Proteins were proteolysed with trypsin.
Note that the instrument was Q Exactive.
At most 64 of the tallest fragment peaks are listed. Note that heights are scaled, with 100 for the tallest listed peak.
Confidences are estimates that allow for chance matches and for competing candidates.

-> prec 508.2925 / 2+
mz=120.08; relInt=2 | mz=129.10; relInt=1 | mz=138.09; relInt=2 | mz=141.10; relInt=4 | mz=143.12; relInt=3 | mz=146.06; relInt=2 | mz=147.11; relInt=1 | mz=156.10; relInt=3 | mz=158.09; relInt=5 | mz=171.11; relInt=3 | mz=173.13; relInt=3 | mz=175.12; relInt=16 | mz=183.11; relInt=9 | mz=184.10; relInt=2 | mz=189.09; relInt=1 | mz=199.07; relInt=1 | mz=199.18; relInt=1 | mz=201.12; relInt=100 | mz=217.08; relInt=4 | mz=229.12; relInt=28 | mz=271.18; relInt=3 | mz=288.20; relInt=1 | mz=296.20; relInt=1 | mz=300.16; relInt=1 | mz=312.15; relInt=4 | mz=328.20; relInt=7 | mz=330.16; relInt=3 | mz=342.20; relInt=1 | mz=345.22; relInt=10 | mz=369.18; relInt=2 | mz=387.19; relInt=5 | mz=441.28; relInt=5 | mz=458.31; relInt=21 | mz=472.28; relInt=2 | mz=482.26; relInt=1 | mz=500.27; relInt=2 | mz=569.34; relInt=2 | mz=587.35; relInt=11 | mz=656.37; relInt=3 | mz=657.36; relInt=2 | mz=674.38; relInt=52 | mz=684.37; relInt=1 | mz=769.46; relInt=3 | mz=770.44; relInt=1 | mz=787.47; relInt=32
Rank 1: DLLSELGIR (confidence 0.99)
Monoisotopic mass: 1014.5710 Da
Error: -0.5 ppm
Precursor neutral mass: 1014.570 Da
Stretches of unproven order: D1-L2
Peak assignments: 143.12 = int(LG-CO), 158.09 = y1-NH3, 171.11 = int(LG), 175.12 = y1, 189.09 = int(SE-CO), 199.07 = int(SE-H2O), 201.12 = a2, 217.08 = int(SE), 229.12 = b2, 271.18 = y2-NH3, 288.20 = y2, 300.16 = int(ELG), 312.15 = int(LSE-H2O), 328.20 = y3-NH3, 330.16 = int(LSE), 342.20 = b3, 345.22 = y3, 387.19 = int(SELG), 441.28 = y4-NH3, 458.31 = y4, 569.34 = y5-H2O, 587.35 = y5, 656.37 = y6-H2O, 657.36 = y6-NH3, 674.38 = y6, 769.46 = y7-H2O, 770.44 = y7-NH3, 787.47 = y7